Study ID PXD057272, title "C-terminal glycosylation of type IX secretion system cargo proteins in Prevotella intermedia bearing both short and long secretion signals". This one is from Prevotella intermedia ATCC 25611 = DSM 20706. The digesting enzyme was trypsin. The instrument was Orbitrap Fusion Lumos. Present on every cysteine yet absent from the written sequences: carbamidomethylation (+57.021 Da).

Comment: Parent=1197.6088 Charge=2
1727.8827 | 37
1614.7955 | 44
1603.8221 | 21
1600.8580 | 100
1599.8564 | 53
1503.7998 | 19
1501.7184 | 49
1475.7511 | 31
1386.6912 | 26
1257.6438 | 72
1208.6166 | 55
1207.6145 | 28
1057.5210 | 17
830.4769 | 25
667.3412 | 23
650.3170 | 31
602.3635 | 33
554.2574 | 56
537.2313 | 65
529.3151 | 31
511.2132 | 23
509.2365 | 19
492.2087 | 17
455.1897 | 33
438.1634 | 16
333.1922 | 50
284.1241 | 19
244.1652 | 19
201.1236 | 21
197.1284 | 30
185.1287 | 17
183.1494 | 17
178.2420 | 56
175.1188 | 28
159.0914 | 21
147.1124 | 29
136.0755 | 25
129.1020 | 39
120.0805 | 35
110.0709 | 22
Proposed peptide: (+26)-QEGNVLLLDEPTNDIDVNTLR 0.85; or none of these 0.15
Modifications: an acetaldehyde adduct on the N-terminus
Calculated monoisotopic mass: 2393.2074 Da
Error: -1.8 ppm
Species: Prevotella intermedia
Observed mass: 2393.203 Da
Residues the ladder does not order: Q1-E2, G3-N4, P11-D14, I15-D16, V17-L20
Annotation: [(175.1188, "y1"), (602.3635, "y5"), (830.4769, "y7"), (1257.6438, "y11"), (1386.6912, "y12"), (1501.7184, "y13"), (1614.7955, "y14"), (1727.8827, "y15"), (284.1241, "b2"), (455.1897, "b4"), (554.2574, "b5"), (667.3412, "b6"), (438.1634, "b4-NH3"), (537.2313, "b5-NH3"), (650.3170, "b6-NH3")]